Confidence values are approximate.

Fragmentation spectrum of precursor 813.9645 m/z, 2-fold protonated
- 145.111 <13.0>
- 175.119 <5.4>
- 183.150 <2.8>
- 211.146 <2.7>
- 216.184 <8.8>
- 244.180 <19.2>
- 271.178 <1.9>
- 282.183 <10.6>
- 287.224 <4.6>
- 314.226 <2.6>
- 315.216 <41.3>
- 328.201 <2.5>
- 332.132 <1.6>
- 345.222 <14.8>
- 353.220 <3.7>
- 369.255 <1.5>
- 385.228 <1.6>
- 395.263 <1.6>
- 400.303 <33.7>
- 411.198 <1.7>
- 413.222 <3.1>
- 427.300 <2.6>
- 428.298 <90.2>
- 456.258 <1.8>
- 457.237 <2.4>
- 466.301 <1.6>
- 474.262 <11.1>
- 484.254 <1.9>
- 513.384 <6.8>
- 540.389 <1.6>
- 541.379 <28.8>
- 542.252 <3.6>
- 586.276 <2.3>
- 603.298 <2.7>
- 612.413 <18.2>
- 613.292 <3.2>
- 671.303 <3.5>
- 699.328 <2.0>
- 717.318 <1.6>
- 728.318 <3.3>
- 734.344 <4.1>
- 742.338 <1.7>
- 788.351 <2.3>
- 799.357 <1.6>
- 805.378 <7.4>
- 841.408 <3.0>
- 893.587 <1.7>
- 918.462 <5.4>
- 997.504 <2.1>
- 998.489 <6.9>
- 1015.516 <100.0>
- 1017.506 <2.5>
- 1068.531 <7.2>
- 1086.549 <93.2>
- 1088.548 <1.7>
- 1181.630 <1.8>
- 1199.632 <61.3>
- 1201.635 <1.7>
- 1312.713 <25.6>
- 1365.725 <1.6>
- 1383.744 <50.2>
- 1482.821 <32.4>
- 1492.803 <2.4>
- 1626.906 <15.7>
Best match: [iTRAQ4plex]-VALIAPIAMEEGLR [99%]
Modifications: an iTRAQ 4-plex tag on the N-terminus | Chemical formula: C70[13C]3H127N18[15N]O20S | Bond coverage: 12 of 13 | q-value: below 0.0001 | Measured neutral mass: 1625.914 Da | Stretches of unproven order: G12-L13
Assigned peaks:
y(1) 175.119
y(3) 345.222
y(4) 474.262
y(5) 603.298
y(6) 734.344
y(7) 805.378
y(8) 918.462
y(9) 1015.516
y(10) 1086.549
y(11) 1199.632
y(12) 1312.713
y(13) 1383.744
b(1) 244.180
b(2) 315.216
b(3) 428.298
b(4) 541.379
b(5) 612.413
b(8) 893.587
y(2)-NH3 271.178
y(4)-H2O 456.258
y(4)-NH3 457.237
y(5)-NH3 586.276
y(6)-NH3 717.318
y(7)-NH3 788.351
y(9)-H2O 997.504
y(9)-NH3 998.489
y(10)-H2O 1068.531
y(11)-H2O 1181.630
y(13)-H2O 1365.725
a(1) 216.184
a(3) 400.303
a(4) 513.384
LIAP internal 395.263
PIAMEE internal 671.303

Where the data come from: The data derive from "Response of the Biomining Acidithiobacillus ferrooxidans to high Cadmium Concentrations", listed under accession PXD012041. Derived from Acidithiobacillus ferrooxidans ATCC 53993. Sample details: strain: ATCC 53993; material: cells; itraq mix: control (114), adapted to 100 mM CdSO4 (115), 60 min shock in 75 mM CdSO4 (116). The proteins underwent trypsin digestion. The mass spectrometer used for acquisition was TripleTOF 5600.